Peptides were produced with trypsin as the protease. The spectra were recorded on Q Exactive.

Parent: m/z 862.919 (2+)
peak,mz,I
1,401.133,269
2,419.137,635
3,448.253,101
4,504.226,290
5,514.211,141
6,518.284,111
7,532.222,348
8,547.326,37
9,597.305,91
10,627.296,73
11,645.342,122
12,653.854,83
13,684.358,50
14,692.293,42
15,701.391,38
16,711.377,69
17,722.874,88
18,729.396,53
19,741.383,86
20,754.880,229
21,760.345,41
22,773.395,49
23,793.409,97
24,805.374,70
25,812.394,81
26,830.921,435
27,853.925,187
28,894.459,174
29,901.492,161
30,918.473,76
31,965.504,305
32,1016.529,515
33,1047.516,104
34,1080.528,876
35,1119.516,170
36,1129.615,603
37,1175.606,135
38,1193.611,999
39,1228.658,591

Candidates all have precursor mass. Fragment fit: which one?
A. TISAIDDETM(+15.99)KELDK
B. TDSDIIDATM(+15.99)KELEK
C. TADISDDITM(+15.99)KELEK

B, which is TDSDIIDATM(+15.99)KELEK. Count of matched b and y ions: 1 for A, 14 for B and 4 for C.

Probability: 0.99
Matched peaks:
401.13 → b4-H2O
419.14 → b4
514.21 → b5-H2O
518.28 → y4
532.22 → b5
597.31 → y10++
627.30 → b6-H2O
645.34 → y11-NH3++
653.85 → y11++
711.38 → y12++
754.88 → y13++
760.35 → b7
793.41 → y6
812.39 → y14++
830.92 → p-CH4SO++
853.93 → p-H2O++
894.46 → y7
965.50 → y8
1016.53 → y9-CH4SO
1080.53 → y9
1129.62 → y10-CH4SO
1175.61 → y10-H2O
1193.61 → y10